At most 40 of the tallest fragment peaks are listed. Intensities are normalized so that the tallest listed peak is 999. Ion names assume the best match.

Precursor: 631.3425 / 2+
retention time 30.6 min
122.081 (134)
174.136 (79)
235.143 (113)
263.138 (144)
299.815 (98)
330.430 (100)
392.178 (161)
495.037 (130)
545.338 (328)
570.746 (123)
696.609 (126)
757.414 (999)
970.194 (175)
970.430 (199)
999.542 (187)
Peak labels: a2 at 235.143, b2 at 263.138, b3 at 392.178, y5 at 545.338, y7 at 757.414, y9 at 999.542
Proposed peptides:
- VYELPDLISGR 90%
Elemental formula: C57H92N14O18 | Precursor mass error: -0.8 ppm | Backbone bonds with an ion: 4 of 10 | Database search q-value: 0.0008 | Source protein: WD domain, G-beta repeat-containing protein (SS50377_15574, V6LJ21) | Protein's organism: Spironucleus salmonicida | Observed mass: 1260.670 Da

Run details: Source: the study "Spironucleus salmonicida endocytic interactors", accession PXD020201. In terms of species, the sample is from Spironucleus salmonicida. Experimental condition: extract: native anti-HA co-immunoprecipitation eluate. Enzyme used for proteolysis: trypsin. The peptides were measured on Orbitrap Fusion Lumos.